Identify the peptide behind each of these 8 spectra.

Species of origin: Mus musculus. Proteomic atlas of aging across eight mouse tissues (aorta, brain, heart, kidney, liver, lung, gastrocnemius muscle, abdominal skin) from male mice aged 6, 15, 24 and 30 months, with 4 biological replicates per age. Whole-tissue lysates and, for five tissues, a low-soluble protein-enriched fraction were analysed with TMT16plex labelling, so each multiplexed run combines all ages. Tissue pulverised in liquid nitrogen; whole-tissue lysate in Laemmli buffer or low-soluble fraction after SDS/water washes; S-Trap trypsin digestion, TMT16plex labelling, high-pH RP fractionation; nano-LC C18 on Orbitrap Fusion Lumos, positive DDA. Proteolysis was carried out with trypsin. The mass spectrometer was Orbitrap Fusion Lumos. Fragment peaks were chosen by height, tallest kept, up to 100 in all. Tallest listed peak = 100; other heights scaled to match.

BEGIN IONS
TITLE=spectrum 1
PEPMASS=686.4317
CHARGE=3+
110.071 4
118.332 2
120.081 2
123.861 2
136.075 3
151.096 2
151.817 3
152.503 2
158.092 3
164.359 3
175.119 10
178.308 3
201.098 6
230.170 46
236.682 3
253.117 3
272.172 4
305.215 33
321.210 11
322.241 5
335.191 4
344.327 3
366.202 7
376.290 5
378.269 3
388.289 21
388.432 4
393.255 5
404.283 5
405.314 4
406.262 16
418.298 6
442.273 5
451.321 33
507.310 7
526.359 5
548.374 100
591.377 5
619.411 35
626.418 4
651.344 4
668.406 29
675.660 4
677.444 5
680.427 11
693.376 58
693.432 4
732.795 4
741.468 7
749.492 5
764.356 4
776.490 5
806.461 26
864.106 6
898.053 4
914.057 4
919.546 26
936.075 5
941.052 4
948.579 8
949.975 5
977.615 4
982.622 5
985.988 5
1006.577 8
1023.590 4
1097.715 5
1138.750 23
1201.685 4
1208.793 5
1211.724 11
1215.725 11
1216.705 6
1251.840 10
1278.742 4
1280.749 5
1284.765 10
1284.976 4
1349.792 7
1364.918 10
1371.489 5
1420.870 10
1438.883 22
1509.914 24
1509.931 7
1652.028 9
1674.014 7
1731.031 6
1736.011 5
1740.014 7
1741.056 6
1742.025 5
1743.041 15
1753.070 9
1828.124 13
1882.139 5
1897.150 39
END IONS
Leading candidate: (tmtpro)-TTADILSK(tmtpro)APK(tmtpro), probability 99%
Calculated monoisotopic mass: 2056.2714 Da; Precursor error: +0.9 ppm; Intensity explained: 48%; From protein: Kynurenine/alpha-aminoadipate aminotransferase, mitochondrial (Aadat, Q9WVM8); Position in protein: 21-31
Ions assigned: 305.215 tag ion | 378.269 a1 | 406.262 b1 | 451.321 y1 | 507.310 b2 | 526.359 y4^2 | 548.374 y2 | 591.377 internal SK(tmtpro)A | 619.411 y3 | 626.418 y6^2 | 680.427 parent-H2O^3 | 693.376 b4 | 806.461 b5 | 919.546 b6 | 1006.577 b7 | 1138.750 y5 | 1251.840 y6 | 1364.918 y7 | 1420.870 b8-H2O | 1438.883 b8 | 1509.914 b9 | 1652.028 y10

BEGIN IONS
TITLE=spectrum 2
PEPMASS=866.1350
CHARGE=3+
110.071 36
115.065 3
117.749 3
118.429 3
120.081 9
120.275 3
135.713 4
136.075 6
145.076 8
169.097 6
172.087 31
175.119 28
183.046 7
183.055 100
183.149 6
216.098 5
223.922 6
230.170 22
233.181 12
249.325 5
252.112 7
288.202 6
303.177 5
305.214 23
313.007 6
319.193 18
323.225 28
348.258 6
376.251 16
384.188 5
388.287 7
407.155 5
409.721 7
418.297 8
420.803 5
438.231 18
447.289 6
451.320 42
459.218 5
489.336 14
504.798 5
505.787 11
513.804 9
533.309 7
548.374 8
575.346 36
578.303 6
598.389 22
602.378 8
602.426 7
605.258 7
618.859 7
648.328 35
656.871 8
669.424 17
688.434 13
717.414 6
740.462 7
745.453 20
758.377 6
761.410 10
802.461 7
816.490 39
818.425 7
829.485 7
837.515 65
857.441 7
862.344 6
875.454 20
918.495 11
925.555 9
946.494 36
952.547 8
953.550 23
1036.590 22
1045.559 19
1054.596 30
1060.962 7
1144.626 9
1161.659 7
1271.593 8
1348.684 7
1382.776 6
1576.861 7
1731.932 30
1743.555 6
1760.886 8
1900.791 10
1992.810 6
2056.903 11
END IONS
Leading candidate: [+304.2071]-AAQIGAHTLSGAC[+45.9877]LDPAAFK[+304.2071], probability 90%
From protein: Electron transfer flavoprotein-ubiquinone oxidoreductase, mitochondrial (Etfdh, Q921G7); Position in protein: 105-124
Ions assigned: 110.071 immonium H | 120.081 immonium F | 216.098 internal SGA | 305.214 tag ion | 348.258 a1 | 376.251 b1 | 447.289 b2 | 451.320 y1 | 575.346 b3 | 598.389 y2 | 618.859 b10-H2O^2 | 669.424 y3 | 688.434 b4 | 740.462 y4 | 745.453 b5 | 816.490 b6 | 837.515 y5 | 925.555 a7 | 952.547 y6 | 953.550 b7 | 1036.590 b8-H2O | 1054.596 b8 | 1382.776 b12

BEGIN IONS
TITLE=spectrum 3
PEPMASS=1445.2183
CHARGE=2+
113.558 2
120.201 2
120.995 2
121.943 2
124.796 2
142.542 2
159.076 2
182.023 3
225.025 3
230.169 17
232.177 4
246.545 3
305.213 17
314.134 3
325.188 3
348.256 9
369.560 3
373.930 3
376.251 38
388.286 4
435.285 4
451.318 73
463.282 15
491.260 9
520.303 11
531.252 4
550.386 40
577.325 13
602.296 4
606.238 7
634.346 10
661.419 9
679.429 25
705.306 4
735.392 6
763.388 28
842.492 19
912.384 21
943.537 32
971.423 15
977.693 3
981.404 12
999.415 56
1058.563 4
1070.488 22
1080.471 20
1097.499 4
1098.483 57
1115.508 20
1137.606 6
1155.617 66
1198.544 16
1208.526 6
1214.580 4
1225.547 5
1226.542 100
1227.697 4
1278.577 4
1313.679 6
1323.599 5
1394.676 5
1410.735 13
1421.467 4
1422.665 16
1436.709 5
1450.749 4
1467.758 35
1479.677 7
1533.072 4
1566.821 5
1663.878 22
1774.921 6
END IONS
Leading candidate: [+304.2071]-ASGGGEC[+45.9877]SVQPVGPSAPDTYEVK[+304.2071], probability 90%
Ions assigned: 159.076 internal SA | 305.213 tag ion | 314.134 internal PDT | 325.188 internal VQP | 348.256 a1 | 376.251 b1 | 435.285 a2 | 451.318 y1 | 463.282 b2 | 520.303 b3 | 550.386 y2 | 577.325 b4 | 606.238 internal PDTYE | 634.346 b5 | 661.419 y3-H2O | 679.429 y3 | 705.306 internal PDTYEV | 735.392 a6 | 763.388 b6 | 842.492 y4 | 912.384 b7 | 943.537 y5 | 971.423 a8 | 981.404 b8-H2O | 999.415 b8 | 1058.563 y6 | 1070.488 a9 | 1080.471 b9-H2O | 1098.483 b9 | 1137.606 y7-H2O | 1155.617 y7 | 1198.544 a10 | 1208.526 b10-H2O | 1226.542 b10 | 1313.679 y9 | 1323.599 b11 | 1394.676 a12 | 1410.735 y10 | 1422.665 b12 | 1436.709 parent-NH3^2 | 1467.758 y11 | 1479.677 b13 | 1566.821 y12 | 1663.878 y13 | 1774.921 y14-NH3

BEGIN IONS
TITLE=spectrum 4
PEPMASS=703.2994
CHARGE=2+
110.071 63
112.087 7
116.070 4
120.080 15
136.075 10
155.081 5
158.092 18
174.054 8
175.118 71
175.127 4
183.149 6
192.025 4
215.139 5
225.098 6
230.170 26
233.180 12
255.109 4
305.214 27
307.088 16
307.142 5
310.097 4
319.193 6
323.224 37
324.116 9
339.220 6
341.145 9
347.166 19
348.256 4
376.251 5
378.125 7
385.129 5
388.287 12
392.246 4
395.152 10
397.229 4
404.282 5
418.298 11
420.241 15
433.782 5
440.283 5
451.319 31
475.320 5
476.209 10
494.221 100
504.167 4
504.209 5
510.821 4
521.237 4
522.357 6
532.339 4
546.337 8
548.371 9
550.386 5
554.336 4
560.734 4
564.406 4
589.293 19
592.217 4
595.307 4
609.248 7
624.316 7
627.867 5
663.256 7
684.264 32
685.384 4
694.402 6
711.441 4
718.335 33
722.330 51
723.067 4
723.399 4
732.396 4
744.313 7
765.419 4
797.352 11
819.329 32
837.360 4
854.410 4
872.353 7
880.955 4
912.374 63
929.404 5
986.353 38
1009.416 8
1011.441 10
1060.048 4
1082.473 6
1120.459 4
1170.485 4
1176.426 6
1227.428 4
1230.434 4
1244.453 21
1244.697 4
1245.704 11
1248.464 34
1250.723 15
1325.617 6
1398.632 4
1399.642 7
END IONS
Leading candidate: [+304.2071]-DC[+45.9877]DLDVAC[+45.9877]R, probability 90%
Ions assigned: 112.087 immonium R-NH3 | 158.092 y1-NH3 | 175.118 y1 | 305.214 tag ion | 307.088 y2-NH3 | 324.116 y2 | 378.125 y3-NH3 | 392.246 a1 | 395.152 y3 | 420.241 b1 | 476.209 y4-H2O | 494.221 y4 | 592.217 y5-NH3 | 609.248 y5 | 684.264 b3 | 722.330 y6 | 797.352 b4 | 837.360 y7 | 912.374 b5 | 986.353 y8 | 1011.441 b6 | 1082.473 b7

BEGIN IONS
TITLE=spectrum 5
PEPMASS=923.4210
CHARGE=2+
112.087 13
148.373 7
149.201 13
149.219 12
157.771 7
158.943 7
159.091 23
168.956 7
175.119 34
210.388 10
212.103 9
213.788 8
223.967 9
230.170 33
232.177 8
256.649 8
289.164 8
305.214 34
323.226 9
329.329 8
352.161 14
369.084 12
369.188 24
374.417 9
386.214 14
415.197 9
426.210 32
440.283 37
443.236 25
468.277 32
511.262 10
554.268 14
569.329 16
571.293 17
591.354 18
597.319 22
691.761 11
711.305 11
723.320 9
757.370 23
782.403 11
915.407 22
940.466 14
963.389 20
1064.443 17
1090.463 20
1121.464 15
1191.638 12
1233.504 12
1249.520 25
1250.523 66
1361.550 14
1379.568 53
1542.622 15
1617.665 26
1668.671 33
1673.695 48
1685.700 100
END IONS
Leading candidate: [+304.2071]-YEQGTGC[+45.9877]WQGPNR, probability 90%
From protein: Glucosidase 2 subunit beta (Prkcsh, O08795); Position in protein: 458-470
Ions assigned: 112.087 immonium R-NH3 | 159.091 immonium W | 175.119 y1 | 289.164 y2 | 305.214 tag ion | 369.188 y3-NH3 | 386.214 y3 | 426.210 y4-NH3 | 440.283 a1 | 443.236 y4 | 468.277 b1 | 554.268 y5-NH3 | 569.329 a2 | 571.293 y5 | 597.319 b2 | 757.370 y6 | 782.403 b4 | 940.466 b6 | 963.389 y8 | 1064.443 y9 | 1121.464 y10 | 1249.520 y11 | 1361.550 y12-NH3

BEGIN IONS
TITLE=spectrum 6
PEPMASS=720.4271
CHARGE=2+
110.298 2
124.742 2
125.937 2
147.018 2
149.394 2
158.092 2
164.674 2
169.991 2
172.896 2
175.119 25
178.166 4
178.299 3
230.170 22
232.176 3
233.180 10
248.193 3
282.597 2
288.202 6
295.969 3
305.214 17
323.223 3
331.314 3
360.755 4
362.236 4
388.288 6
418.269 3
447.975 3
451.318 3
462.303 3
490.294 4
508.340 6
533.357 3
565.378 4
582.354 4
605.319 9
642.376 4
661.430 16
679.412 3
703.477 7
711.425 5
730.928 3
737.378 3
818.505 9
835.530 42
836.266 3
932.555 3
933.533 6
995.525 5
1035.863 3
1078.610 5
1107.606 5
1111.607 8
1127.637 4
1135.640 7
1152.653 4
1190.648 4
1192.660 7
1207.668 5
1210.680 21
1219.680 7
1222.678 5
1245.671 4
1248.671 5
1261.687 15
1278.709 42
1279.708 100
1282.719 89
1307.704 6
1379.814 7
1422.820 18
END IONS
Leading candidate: (tmtpro)-GQDDK(tmtpro)IR, probability 90%
Calculated monoisotopic mass: 1438.8389 Da; Precursor error: +0.5 ppm; Intensity explained: 23%; From protein: EH domain-containing protein 4 (Ehd4, Q9EQP2); Position in protein: 212-218
Ions assigned: 158.092 y1-NH3 | 175.119 y1 | 288.202 y2 | 305.214 tag ion | 362.236 b1 | 418.269 y4^2 | 462.303 a2 | 490.294 b2 | 605.319 b3 | 703.477 y3-NH3 | 711.425 parent-H2O^2 | 818.505 y4-NH3 | 835.530 y4 | 933.533 y5-NH3 | 1078.610 y6 | 1152.653 b5

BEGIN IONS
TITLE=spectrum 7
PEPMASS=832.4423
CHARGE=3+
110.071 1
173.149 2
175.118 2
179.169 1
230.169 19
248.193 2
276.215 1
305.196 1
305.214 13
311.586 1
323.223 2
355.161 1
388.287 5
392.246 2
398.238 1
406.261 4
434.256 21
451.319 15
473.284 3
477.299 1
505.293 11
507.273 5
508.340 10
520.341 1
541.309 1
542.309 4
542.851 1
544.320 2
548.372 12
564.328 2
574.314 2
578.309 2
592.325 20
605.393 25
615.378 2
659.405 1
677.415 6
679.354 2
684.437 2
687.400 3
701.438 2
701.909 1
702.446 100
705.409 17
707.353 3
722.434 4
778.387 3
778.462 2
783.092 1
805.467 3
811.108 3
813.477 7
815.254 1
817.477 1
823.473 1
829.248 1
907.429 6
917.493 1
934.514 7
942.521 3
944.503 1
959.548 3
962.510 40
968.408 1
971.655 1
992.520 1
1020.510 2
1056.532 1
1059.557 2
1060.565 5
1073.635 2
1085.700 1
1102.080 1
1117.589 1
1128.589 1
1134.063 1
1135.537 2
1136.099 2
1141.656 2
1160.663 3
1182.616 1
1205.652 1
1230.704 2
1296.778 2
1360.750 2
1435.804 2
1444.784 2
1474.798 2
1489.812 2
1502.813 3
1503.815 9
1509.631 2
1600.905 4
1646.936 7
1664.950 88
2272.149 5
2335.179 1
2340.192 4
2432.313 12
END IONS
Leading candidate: (tmtpro)-SDAEAEIDM(ox)ENSK(tmtpro)K(tmtpro), probability 90%
Calculated monoisotopic mass: 2494.3043 Da; Precursor error: +0.3 ppm; Intensity explained: 10%; From protein: Talin-2 (Tln2, Q71LX4); Position in protein: 846-859
Ions assigned: 305.214 tag ion | 392.246 b1 | 451.319 y1 | 507.273 b2 | 542.851 y4^2 | 578.309 b3 | 679.354 a4 | 707.353 b4 | 778.387 b5 | 811.108 parent-CH4SO^3 | 907.429 b6 | 992.520 a7 | 1020.510 b7 | 1135.537 b8 | 1296.778 y6-CH4SO

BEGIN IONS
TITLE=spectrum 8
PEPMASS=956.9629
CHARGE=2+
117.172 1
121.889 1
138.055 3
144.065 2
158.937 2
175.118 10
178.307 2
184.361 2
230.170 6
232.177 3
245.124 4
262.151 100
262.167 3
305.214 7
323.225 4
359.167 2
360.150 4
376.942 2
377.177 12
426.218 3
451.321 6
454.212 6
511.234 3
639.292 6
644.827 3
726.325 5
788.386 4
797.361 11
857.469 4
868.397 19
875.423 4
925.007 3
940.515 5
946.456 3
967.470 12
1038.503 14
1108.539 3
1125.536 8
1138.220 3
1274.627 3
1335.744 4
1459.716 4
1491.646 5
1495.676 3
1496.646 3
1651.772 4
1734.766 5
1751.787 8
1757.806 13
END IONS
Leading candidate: [+304.2071]-C[+45.9877]GQSAAVASPGGSIDSR, probability 90%
From protein: Filamin-A (Flna, Q8BTM8); Position in protein: 8-24
Ions assigned: 175.118 y1 | 245.124 y2-NH3 | 262.151 y2 | 305.214 tag ion | 359.167 y3-H2O | 360.150 y3-NH3 | 377.177 y3 | 426.218 a1 | 454.212 b1 | 511.234 b2 | 639.292 b3 | 726.325 b4 | 788.386 y8 | 797.361 b5 | 868.397 b6 | 875.423 y9 | 946.456 y10 | 967.470 b7 | 1038.503 b8 | 1125.536 b9 | 1274.627 y14 | 1459.716 y16 | 1651.772 b15